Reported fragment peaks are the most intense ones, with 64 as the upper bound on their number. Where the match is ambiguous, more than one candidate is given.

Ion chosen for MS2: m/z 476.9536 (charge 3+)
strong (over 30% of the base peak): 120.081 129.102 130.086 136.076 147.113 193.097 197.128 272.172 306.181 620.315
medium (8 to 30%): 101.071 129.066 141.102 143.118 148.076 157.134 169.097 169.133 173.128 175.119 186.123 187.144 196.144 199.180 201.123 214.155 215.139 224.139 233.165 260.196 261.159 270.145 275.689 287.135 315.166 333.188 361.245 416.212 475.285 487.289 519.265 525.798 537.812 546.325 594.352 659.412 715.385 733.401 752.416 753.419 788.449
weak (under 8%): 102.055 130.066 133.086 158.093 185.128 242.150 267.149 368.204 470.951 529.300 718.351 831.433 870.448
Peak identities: y1 +K 147.11, y2 +I 260.20, y3 +T 361.25, y4 +N 475.29, y5 +A 546.33, y6 +L 659.41, y7 +E 788.45, y8²⁺ +K[Carbamidomethyl] 487.29, y9²⁺ +T 537.81, y10²⁺ +L 594.35, b2 +QL 242.15, y1-H2O 129.10, y1-NH3 130.09, y5-NH3 529.30, b2-H2O 224.14, b6-NH3 753.42, b9-H2O²⁺ 525.80, a1 101.07, a2 214.16, p-H2O³⁺ 470.95, ANT internal 287.14, TK[Carbamidomethyl]E internal 416.21, E immonium 102.06
Peptide candidates: {"QLLTK[Carbamidomethyl]ELANTIK": "80%", "QLLTKE[Carbamidomethyl]LANTIK": "10%"}
Protein: Protein S100-A12 (S100A12, P80511)
Species: Homo sapiens
Neutral mass: 1427.839 Da

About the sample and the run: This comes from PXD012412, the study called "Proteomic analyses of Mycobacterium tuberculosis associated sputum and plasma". Organisms in this study: Mycobacterium tuberculosis and Homo sapiens. Recorded for this sample: extract: FASP tryptic digest. For digestion, trypsin was used. MS instrument: Q Exactive | fragmentation: HCD.